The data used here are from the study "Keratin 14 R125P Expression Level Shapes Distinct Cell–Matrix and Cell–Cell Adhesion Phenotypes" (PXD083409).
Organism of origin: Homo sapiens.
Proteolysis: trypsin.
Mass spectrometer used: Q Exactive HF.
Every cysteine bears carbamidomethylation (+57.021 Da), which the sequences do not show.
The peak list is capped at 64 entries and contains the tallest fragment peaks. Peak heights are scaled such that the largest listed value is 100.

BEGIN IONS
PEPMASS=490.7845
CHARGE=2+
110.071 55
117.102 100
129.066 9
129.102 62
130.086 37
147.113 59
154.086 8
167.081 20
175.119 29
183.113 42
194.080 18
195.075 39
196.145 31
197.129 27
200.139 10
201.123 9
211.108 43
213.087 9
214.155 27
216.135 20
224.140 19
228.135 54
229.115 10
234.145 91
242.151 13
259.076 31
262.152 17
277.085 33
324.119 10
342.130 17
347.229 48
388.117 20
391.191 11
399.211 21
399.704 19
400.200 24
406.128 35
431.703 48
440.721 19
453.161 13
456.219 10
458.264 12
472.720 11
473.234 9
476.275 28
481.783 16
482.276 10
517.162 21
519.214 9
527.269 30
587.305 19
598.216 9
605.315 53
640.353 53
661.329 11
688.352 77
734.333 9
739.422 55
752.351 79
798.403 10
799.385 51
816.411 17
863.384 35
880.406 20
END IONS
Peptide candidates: {"QLVLQHSR": "high, 99%"}
Modified residues: none
Monoisotopic mass: 979.5563 Da
Share of listed intensity explained: 19%
Bond coverage: 6 of 7
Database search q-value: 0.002
Protein: Transforming growth factor-beta-induced protein ig-h3 (TGFBI, Q15582)
Location: 31-38
Organism: Homo sapiens
Neutral mass: 979.554 Da
Cleavage: one end was not made by the enzyme
Fragment assignments: 175.12 [y1]; 262.15 [y2]; 399.21 [y3]; 527.27 [y4]; 640.35 [y5]; 739.42 [y6]; 242.15 [b2]; 224.14 [b2-H2O]; 214.16 [a2]; 481.78 [p-H2O 2+]; 482.28 [p-NH3 2+]; 110.07 [imm(H)]